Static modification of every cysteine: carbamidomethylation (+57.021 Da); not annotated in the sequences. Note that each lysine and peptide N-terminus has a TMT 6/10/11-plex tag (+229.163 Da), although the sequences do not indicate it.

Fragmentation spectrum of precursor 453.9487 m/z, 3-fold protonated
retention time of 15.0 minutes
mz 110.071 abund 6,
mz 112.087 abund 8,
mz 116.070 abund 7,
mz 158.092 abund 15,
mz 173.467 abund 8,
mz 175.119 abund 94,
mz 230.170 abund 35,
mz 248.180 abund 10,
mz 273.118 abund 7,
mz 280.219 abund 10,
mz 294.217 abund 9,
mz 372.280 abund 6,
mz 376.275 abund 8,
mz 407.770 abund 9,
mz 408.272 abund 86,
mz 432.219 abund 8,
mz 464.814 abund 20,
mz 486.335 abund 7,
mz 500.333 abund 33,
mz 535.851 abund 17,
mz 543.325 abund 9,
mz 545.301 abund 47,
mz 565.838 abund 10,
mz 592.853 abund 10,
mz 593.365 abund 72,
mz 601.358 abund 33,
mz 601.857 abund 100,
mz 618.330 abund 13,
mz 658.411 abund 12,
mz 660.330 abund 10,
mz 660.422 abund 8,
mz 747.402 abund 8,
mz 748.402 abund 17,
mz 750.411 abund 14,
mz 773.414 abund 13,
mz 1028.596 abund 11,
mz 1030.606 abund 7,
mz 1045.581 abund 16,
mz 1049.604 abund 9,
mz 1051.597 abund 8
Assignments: y_1+ = 175.119; y_4+ = 432.219; y_5+ = 545.301; y_6+ = 660.330; y_7+ = 773.414; b_1++ = 294.217; b_3++ = 408.272; b_4++ = 464.814; b_5++ = 500.333; b_6++ = 535.851; b_7++ = 593.365; y_1-NH3+ = 158.092; y_2-NH3+ = 273.118; imm R-NH3 = 112.087; intact tag = 230.170
Best match: KLDLAADR (0.99)
PTMs: only the fixed ones; Theoretical neutral mass: 1358.8287 Da; Share of listed intensity explained: 57%; Measured neutral mass: 1358.824 Da; Specificity: one end was not made by the enzyme; Residues whose order the peaks leave open: none

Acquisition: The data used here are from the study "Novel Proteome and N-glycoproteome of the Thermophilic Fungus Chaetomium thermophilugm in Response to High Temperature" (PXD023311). Biological source: Thermochaetoides thermophila. The sample: strain: CGMCC 3.17990; material: mycelium; medium: CCM medium; time: 3 days growth; temperature: 30, 50 and 55 °C mixed in one TMT set; fraction: 7. Proteolytic enzyme: trypsin. The fragmentation method was HCD, and the measurements were made on Q Exactive Plus.